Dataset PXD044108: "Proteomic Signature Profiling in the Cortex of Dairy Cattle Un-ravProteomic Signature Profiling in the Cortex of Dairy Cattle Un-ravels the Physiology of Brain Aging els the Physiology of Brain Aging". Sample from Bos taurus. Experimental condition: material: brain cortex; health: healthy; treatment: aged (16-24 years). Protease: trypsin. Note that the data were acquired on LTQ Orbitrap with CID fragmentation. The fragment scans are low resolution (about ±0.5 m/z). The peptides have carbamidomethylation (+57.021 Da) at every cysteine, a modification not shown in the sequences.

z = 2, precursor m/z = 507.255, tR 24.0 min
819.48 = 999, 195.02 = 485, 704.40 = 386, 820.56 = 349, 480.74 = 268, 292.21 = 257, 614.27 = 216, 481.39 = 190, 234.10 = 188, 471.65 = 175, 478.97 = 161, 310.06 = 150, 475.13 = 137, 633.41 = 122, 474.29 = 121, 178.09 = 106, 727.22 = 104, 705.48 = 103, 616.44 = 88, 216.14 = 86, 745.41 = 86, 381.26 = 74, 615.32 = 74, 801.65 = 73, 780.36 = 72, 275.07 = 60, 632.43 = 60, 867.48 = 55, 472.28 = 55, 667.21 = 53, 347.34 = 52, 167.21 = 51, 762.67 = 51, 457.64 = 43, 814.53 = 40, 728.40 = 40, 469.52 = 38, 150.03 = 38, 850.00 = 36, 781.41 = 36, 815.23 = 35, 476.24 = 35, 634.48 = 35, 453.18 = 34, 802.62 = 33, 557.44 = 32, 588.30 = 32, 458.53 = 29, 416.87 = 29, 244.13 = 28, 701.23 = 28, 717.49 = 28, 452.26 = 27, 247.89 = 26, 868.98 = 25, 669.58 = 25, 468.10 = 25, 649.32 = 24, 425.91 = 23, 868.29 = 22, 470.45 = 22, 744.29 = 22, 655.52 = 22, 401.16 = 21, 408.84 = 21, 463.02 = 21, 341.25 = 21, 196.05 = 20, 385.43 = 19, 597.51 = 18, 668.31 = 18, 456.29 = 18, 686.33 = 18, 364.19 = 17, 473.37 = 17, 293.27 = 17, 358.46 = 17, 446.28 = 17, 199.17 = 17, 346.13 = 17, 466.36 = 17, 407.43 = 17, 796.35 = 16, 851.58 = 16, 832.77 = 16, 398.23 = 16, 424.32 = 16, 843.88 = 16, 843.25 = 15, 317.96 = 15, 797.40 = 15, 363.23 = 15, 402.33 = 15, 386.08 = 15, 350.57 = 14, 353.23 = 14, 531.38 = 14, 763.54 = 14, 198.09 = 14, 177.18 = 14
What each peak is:
234.10	y2+ +SK
347.34	y3+ +L
633.41	y6+ +QGT
704.40	y7+ +A
819.48	y8+ +D
478.97	y9++ +H
195.02	b2+ +GH
310.06	b3+ +D
381.26	b4+ +A
667.21	b7+ +QGT
780.36	b8+ +L
867.48	b9+ +S
216.14	y2-H2O+
616.44	y6-NH3+
292.21	b3-H2O+
649.32	b7-H2O+
167.21	a2+
634.48	y6+ iso1
668.31	b7+ iso1
705.48	y7+ iso1
781.41	b8+ iso1
820.56	y8+ iso1
868.29	b9+ iso1
Peptide: GHDAQGTLSK
Estimated probability: 0.99
PTMs: none; Molecular formula: C41H68N14O16; Monoisotopic mass: 1012.4938 Da; Bonds covered: 7 of 9; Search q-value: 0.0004; Stretches of unproven order: Q5-T7